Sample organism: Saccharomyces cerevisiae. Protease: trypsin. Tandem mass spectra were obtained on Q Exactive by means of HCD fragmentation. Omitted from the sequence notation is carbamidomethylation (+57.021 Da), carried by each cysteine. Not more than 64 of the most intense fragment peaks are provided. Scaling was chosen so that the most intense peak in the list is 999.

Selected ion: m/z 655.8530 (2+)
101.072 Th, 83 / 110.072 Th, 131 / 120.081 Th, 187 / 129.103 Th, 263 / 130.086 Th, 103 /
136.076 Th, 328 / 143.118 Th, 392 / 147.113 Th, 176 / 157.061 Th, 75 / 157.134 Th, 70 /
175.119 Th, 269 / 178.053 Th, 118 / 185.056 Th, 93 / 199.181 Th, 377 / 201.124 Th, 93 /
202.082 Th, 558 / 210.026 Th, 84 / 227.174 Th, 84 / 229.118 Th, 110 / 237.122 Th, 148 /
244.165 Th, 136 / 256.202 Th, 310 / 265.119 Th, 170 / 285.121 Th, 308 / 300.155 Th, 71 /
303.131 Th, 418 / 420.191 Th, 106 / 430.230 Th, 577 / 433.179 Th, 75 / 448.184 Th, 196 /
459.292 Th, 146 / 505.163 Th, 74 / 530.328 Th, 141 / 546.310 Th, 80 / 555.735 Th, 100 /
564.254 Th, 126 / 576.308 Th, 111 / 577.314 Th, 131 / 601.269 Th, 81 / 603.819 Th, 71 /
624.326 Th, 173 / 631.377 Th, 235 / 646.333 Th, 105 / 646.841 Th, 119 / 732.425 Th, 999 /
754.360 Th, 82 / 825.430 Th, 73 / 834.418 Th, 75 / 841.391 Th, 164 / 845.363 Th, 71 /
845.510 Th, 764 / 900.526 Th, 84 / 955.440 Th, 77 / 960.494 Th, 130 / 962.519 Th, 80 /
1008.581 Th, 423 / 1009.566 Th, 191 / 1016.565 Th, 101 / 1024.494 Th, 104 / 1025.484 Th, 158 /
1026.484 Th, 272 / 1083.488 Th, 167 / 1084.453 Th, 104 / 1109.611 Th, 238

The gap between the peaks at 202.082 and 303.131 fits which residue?
The peaks are 101.049 apart, matching threonine (T) with residue mass 101.048.

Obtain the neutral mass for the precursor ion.
(m/z − 1.00728) × 2 = 1309.691 Da.

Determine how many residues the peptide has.
It has 13 residues.

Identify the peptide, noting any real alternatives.
SNTYITTAGAALK, high

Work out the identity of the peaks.
y1-H2O (129.103), y1-NH3 (130.086), immonium Y (136.076), y1 (147.113), b2-NH3 (185.056), b2 (202.082), int(TY-CO) (237.122), int(TY) (265.119), b3-H2O (285.121), b3 (303.131), b4-H2O (448.184), y5 (459.292), y6 (530.328), y11-H2O++ (546.310), y12-NH3++ (603.819), y7 (631.377), parent-H2O++ (646.841), y8 (732.425), y9 (845.510), y10 (1008.581), y11 (1109.611)

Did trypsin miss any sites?
No missed sites.

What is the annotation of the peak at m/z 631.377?
You are looking at y7 at m/z 631.377, which corresponds to the last 7 residues (TAGAALK), charge 1+.

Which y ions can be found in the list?
y1, y5, y6, y7, y8, y9, y10 and y11.

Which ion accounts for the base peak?
Ion: y8. m/z: 732.425. Corresponds to the last 8 residues (TTAGAALK), charge 1+.